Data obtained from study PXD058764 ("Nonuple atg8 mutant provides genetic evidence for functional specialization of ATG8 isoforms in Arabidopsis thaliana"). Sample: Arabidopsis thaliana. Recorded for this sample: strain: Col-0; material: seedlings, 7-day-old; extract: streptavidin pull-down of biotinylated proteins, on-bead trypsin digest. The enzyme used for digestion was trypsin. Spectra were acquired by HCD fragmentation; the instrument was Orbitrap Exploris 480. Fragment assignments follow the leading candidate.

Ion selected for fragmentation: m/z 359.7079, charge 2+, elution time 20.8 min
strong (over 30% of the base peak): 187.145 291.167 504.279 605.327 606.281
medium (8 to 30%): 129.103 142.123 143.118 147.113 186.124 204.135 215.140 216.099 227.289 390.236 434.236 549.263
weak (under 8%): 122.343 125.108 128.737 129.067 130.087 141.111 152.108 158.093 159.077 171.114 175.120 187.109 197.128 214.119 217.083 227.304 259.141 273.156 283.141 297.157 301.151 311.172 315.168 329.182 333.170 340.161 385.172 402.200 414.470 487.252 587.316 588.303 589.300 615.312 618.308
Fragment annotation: 147.113 [y1 +K]; 204.135 [y2 +G]; 291.167 [y3 +S]; 390.236 [y4 +V]; 504.279 [y5 +N]; 605.327 [y6 +T]; 215.140 [b2 +IT]; 329.182 [b3 +N]; 129.103 [y1-H2O]; 130.087 [y1-NH3]; 186.124 [y2-H2O]; 187.109 [y2-NH3]; 273.156 [y3-H2O]; 487.252 [y5-NH3]; 587.316 [y6-H2O]; 588.303 [y6-NH3]; 197.128 [b2-H2O]; 311.172 [b3-H2O]; 187.145 [a2]; 214.119 [int. NV]; 216.099 [int. TN]; 283.141 [int. NVS-H2O]; 297.157 [int. TNV-H2O]; 301.151 [int. NVS]; 315.168 [int. TNV]; 402.200 [int. TNVS]
Sequence: ITNVSGK
Estimated confidence: near certain
Competing matches: none close
PTMs: none
Chemical formula: C30H55N9O11
Calculated mass: 717.4021 Da
Precursor error: -1.2 ppm
Bond coverage: 6 of 6
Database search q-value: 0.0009
Neutral mass: 717.401 Da